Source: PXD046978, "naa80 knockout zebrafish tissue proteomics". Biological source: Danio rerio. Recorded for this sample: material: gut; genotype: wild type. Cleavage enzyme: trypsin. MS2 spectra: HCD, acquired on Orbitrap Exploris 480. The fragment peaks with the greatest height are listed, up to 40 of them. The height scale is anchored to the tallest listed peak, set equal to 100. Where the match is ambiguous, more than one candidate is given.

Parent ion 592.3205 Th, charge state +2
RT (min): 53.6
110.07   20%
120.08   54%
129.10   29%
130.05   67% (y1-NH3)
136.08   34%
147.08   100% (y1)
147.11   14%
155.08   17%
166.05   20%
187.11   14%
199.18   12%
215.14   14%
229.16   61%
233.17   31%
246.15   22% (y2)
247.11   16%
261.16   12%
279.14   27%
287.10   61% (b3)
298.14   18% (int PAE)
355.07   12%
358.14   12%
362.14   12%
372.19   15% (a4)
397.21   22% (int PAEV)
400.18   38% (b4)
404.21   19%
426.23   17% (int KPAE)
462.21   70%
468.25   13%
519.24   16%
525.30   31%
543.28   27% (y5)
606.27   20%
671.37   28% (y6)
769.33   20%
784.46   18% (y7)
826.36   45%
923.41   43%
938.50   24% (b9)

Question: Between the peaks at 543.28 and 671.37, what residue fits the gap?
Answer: The observed gap, 128.09, agrees with the residue mass of lysine (K), 128.09.

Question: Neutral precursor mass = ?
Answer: 1182.626 Da, which is the difference m/z − 1.00728 multiplied by 2.

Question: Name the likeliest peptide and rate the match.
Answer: DGNLIKPAEVQ
Match confidence: 99%

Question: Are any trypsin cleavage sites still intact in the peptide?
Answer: None present.

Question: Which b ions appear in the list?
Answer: b3, b4 and b9.

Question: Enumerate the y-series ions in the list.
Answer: y1, y2, y5, y6 and y7.

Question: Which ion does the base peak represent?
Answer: The peak at m/z 147.08 is the ion y1, which here means the last residue (Q), charge 1+.